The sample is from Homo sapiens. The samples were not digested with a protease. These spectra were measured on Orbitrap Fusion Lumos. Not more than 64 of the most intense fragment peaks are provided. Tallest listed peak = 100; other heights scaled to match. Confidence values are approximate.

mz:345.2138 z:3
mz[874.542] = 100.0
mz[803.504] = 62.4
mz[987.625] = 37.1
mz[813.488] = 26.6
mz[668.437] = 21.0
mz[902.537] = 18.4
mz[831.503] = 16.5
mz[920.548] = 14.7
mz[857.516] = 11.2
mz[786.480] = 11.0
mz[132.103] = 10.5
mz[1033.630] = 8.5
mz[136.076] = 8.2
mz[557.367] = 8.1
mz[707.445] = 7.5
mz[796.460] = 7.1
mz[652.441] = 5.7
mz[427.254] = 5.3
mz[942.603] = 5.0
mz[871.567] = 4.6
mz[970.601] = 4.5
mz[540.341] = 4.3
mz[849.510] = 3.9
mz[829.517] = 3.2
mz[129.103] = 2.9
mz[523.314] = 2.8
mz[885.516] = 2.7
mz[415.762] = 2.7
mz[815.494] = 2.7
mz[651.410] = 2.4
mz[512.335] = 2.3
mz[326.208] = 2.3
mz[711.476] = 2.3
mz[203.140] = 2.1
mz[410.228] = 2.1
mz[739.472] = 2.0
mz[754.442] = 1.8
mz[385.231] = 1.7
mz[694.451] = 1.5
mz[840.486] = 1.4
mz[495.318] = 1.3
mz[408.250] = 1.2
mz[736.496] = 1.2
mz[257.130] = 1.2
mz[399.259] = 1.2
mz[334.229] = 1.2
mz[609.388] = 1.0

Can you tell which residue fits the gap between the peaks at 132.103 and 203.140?
The gap is 71.037, which matches alanine (A), residue mass 71.037.

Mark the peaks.
y1 +L at 132.10, y2 +A at 203.14, b3 +RNR at 427.25, b4 +L at 540.34, b5 +K at 668.44, b6 +Y at 831.50, b7 +A at 902.54, b3-NH3 at 410.23, b4-NH3 at 523.31, b5-NH3 at 651.41, b5-NH3 2+ at 326.21, b6-H2O at 813.49, b7-NH3 at 885.52, a3 at 399.26, a6 at 803.50, a7 at 874.54, precursor at 1033.63, int NRLK at 512.34, imm Y at 136.08

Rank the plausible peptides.
RNRLKYAL (99%)